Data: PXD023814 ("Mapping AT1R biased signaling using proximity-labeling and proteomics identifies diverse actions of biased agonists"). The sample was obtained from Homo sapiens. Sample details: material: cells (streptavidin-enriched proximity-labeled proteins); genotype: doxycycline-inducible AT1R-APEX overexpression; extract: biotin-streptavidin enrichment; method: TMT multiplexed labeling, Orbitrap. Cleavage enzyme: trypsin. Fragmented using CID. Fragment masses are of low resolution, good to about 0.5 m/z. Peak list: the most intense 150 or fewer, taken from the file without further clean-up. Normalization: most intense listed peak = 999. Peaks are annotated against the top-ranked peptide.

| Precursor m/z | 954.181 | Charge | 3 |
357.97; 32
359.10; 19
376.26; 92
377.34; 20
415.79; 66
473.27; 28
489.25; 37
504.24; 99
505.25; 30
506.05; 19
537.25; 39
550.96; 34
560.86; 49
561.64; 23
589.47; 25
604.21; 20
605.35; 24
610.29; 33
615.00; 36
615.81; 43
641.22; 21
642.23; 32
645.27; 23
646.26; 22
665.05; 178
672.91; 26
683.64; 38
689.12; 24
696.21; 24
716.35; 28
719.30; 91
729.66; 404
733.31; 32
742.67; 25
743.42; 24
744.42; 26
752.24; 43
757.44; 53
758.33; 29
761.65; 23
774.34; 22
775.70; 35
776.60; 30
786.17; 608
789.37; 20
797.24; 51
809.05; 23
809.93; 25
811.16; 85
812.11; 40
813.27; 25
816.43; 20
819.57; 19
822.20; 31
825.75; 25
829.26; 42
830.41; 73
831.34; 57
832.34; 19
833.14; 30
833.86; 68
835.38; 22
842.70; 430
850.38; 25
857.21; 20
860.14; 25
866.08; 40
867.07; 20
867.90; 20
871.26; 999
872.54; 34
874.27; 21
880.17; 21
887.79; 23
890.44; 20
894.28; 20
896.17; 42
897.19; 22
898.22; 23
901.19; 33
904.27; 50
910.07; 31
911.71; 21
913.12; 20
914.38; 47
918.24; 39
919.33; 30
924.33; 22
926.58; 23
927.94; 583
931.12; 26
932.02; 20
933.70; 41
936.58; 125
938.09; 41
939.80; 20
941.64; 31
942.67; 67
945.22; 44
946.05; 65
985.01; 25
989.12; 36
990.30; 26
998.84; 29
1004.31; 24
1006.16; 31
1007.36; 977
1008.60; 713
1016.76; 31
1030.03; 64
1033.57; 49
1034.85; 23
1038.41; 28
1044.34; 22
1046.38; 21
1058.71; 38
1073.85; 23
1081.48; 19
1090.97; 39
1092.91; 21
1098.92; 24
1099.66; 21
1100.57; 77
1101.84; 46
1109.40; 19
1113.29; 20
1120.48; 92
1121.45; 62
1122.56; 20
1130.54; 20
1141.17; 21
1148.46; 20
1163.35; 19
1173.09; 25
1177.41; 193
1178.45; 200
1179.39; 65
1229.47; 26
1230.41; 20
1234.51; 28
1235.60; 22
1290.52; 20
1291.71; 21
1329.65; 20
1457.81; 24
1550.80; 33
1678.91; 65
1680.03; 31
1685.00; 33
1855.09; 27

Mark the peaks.
871.26 = b(14)++, 1007.36 = y(6), 786.17 = b(12)++, 927.94 = b(15)++, 842.70 = b(13)++, 729.66 = b(11)++, 1177.41 = y(8), 665.05 = b(10)++, 504.24 = y(6)++, 376.26 = y(1), 1120.48 = y(7), 811.16 = y(4), 1100.57 = b(8), 1121.45 = y(7) 13C, 757.44 = b(5), 812.11 = y(4) 13C, 642.23 = b(4), 758.33 = b(5) 13C, 1229.47 = b(9), 1457.81 = b(11), 696.21 = y(3), 1230.41 = b(9) 13C, 1290.52 = y(9), 377.34 = y(1) 13C

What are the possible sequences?
[TMT6plex]-GEIIDPFVEVEIIGLPVDC[Carbamidomethyl]C[Carbamidomethyl]K[TMT6plex] 99%